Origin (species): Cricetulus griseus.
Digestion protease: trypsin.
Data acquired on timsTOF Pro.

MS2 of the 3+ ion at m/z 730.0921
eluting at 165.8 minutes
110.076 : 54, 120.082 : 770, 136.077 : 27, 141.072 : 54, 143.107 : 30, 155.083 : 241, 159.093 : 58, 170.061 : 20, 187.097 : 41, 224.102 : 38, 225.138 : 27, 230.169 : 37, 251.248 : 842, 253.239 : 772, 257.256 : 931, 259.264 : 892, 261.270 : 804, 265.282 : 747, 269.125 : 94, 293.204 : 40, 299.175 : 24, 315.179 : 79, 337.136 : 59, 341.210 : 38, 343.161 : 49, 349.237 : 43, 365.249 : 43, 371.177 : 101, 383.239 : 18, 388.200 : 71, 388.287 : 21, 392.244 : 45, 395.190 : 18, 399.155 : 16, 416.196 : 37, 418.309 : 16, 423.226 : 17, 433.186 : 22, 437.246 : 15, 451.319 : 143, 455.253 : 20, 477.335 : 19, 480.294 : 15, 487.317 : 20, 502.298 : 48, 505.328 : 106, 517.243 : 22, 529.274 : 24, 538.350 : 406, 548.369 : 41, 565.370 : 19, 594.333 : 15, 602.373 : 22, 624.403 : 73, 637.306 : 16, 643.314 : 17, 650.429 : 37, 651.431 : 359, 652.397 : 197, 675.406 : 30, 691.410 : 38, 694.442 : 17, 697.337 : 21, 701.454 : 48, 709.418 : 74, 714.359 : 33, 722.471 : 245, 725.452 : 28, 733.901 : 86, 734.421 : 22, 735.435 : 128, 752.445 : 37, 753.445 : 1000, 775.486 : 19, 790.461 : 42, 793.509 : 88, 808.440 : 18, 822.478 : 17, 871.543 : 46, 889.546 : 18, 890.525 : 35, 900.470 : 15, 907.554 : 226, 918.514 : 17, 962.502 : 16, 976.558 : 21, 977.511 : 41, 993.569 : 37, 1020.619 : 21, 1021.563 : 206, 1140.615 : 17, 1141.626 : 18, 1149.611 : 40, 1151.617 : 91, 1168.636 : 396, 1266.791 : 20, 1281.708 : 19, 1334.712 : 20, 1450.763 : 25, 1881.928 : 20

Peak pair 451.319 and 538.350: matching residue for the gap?
The observed gap, 87.031, agrees with the residue mass of serine (S), 87.032.

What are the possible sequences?
[+304.2071]-SLFTPGNFINAALSK[+304.2071] - near certain

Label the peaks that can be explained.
{"imm F": 120.082, "int. PGN": 269.125, "b1+": 392.244, "y1+": 451.319, "a2+": 477.335, "b2-H2O+": 487.317, "b2+": 505.328, "int. PGNFI": 529.274, "y2+": 538.350, "a3+": 624.403, "int. PGNFIN": 643.314, "y3+": 651.431, "b3+": 652.397, "y11-H2O++": 709.418, "y4+": 722.471, "a4+": 725.452, "b4-H2O+": 735.435, "b4+": 753.445, "y5+": 793.509, "y6-H2O+": 889.546, "y6-NH3+": 890.525, "y6+": 907.554, "a7+": 993.569, "b7+": 1021.563, "b8-NH3+": 1151.617, "b8+": 1168.636, "b9+": 1281.708}

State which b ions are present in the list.
b1, b2, b3, b4, b7, b8 and b9.